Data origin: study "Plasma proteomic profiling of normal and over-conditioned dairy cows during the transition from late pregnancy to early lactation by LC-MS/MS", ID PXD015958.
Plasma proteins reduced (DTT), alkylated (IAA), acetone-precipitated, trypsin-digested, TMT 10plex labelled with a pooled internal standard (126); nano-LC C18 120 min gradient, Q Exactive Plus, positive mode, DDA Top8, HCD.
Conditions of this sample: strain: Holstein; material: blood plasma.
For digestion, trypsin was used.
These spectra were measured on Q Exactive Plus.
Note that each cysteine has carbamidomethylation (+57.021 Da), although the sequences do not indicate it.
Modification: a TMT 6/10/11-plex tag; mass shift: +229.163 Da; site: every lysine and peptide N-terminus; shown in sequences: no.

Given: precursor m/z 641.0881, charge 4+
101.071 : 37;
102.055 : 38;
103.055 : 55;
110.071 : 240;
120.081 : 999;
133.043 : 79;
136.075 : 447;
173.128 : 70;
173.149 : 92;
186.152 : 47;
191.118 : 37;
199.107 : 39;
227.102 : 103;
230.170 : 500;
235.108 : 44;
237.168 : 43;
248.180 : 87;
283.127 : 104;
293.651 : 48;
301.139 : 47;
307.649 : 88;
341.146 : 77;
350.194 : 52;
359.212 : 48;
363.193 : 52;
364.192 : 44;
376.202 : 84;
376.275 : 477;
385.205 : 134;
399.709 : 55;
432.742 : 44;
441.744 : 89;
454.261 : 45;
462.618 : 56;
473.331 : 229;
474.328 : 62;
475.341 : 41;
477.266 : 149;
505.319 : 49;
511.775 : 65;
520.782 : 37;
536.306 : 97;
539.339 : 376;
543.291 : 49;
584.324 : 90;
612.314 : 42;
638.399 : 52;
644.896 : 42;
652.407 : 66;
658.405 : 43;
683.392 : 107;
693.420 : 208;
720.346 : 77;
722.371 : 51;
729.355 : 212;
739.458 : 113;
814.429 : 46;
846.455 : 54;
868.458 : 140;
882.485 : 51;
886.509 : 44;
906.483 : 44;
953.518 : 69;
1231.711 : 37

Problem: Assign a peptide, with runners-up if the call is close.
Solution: VDSHTLASSNTDFAFSLYK (0.99)

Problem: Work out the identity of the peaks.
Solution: 110.071 [immonium H], 120.081 [immonium F], 136.075 [immonium Y], 230.170 [cleaved tag], 235.108 [internal FS], 376.202 [b5-H2O²⁺], 376.275 [y1], 385.205 [b5²⁺], 432.742 [b6-H2O²⁺], 441.744 [b6²⁺], 477.266 [b7²⁺], 511.775 [b8-H2O²⁺], 520.782 [b8²⁺], 539.339 [y2], 612.314 [b10-H2O²⁺], 720.346 [b12-H2O²⁺], 729.355 [b12²⁺], 739.458 [y4], 882.485 [b6], 953.518 [b7]

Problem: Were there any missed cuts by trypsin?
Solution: Zero missed sites.